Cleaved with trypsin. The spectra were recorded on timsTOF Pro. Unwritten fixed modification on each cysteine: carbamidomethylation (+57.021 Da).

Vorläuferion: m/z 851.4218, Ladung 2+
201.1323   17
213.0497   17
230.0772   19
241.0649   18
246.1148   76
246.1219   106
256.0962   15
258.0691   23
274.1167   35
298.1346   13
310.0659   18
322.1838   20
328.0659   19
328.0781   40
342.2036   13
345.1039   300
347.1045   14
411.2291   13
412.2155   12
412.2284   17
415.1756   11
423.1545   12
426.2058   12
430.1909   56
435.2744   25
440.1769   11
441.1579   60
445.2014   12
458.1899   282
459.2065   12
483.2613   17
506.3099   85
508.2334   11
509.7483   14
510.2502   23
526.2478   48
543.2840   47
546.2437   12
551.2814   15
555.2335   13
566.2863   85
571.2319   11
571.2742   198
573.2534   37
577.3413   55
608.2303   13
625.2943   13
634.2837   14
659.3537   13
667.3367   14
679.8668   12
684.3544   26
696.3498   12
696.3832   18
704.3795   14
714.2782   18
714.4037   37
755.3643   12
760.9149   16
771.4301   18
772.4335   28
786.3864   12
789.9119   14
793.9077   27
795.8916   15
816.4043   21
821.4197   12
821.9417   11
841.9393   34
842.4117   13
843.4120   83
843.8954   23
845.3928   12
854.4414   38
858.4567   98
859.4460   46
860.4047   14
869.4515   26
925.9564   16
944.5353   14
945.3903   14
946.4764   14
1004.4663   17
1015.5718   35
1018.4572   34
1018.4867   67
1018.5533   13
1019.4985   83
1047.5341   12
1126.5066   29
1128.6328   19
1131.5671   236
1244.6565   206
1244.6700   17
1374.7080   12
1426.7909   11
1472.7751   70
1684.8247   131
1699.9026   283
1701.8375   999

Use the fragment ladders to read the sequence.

Precursor (2+) at m/z 851.4218: neutral mass 1700.829 Da.

y ions, from the C-terminus, starting at water plus a proton (19.018):
y2 322.1838: +303.1660 = a gap consistent with F + R
y3 435.2744: +113.0906 = L/I
y4 506.3099: +71.0355 = A
y5 577.3413: +71.0314 = A
y6 714.4037: +137.0624 = H
y7 771.4301: +57.0264 = G
y8 858.4567: +87.0266 = S
y9 1018.4867: +160.0300 = C(+57.02)
y10 1131.5671: +113.0804 = L/I
y11 1244.6565: +113.0894 = L/I
y13 1472.7751: +228.1186 = a gap consistent with D + L/I, or E + V
Between the last y ion and the whole peptide (MH+): 229.06 = a gap consistent with D + N

For the b series, read from the N-terminus and start from a proton (1.007):
b2 230.0772: +229.0699 = a gap consistent with D + N
b3 345.1039: +115.0267 = D
b4 458.1899: +113.0860 = L/I
b5 571.2742: +113.0843 = L/I
b6 684.3544: +113.0802 = L/I

These steps get as far as [229.0699 Da]DLLLCSGHAAL[303.1660 Da], leaving the gaps open. Mass does not tell L from I, so L stands for either.

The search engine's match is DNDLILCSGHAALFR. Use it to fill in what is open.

229.0699: DN, 229.070 by calculation
303.1660: FR, 303.170 by calculation
The whole peptide comes to 1700.830 Da, against 1700.829 measured.

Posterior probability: 99%
Annotation:
* 213.05 = b2-NH3
* 230.08 = b2
* 322.18 = y2
* 328.08 = b3-NH3
* 342.20 = DLI internal
* 345.10 = b3
* 430.19 = a4
* 435.27 = y3
* 440.18 = b4-H2O
* 441.16 = b4-NH3
* 458.19 = b4
* 506.31 = y4
* 509.75 = y9^2
* 566.29 = y10^2
* 571.27 = b5
* 577.34 = y5
* 625.29 = b12-H2O^2
* 634.28 = b12^2
* 667.34 = b6-NH3
* 684.35 = b6
* 714.40 = y6
* 755.36 = b14-H2O^2
* 771.43 = y7
* 793.91 = y14^2
* 842.41 = prec-H2O^2
* 858.46 = y8
* 1018.49 = y9
* 1019.50 = y9 13C
* 1131.57 = y10
* 1244.66 = y11
* 1472.78 = y13
* 1701.84 = prec